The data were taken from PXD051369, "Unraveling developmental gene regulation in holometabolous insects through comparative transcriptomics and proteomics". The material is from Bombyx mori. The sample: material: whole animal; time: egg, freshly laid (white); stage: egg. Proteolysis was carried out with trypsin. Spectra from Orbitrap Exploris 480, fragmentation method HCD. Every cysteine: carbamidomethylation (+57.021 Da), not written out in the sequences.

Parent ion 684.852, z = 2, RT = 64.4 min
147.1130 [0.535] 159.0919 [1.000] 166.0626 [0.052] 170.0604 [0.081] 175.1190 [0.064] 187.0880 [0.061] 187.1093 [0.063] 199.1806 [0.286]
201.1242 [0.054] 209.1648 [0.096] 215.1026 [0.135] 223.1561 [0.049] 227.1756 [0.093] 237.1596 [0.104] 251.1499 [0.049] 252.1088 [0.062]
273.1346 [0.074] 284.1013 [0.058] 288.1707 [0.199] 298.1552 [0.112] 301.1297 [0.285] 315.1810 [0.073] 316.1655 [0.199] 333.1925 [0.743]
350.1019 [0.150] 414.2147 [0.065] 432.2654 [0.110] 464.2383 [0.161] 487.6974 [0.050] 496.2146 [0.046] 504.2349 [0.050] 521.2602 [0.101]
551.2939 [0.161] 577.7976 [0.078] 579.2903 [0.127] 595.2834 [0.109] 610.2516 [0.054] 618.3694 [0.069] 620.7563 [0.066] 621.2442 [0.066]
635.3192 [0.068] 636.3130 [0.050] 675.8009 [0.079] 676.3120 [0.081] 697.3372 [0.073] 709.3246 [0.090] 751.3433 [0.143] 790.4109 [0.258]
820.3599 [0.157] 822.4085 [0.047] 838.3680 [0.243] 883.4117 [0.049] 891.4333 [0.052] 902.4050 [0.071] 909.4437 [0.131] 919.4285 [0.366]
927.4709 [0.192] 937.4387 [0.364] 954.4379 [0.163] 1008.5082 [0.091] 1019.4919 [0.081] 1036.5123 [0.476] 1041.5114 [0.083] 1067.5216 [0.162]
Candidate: VDINHGDSVVWK
Probability: 0.99
PTMs: none
Elemental formula: C61H93N17O19
Calculated mass: 1367.6834 Da
Explained intensity: 66%
Cleavages seen: 11 of 11
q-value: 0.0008
From protein: Egg-specific protein (693022, Q17219)
Residues: 121-132
Taxon: Bombyx mori
Specificity: one end was not made by the enzyme
Residues whose order the peaks leave open: none
Ion assignments: [(147.11, "y1"), (333.19, "y2"), (432.27, "y3"), (618.37, "y5"), (790.41, "y7"), (927.47, "y8"), (464.24, "y8²⁺"), (1041.51, "y9"), (521.26, "y9²⁺"), (577.80, "y10²⁺"), (635.32, "y11²⁺"), (215.10, "b2"), (579.29, "b5"), (636.31, "b6"), (751.34, "b7"), (838.37, "b8"), (937.44, "b9"), (1036.51, "b10"), (315.18, "y2-H2O"), (316.17, "y2-NH3"), (820.36, "b8-H2O"), (919.43, "b9-H2O"), (1019.49, "b10-NH3"), (187.11, "a2"), (551.29, "a5"), (909.44, "a9"), (1008.51, "a10"), (252.11, "internal-NH"), (159.09, "W immonium")]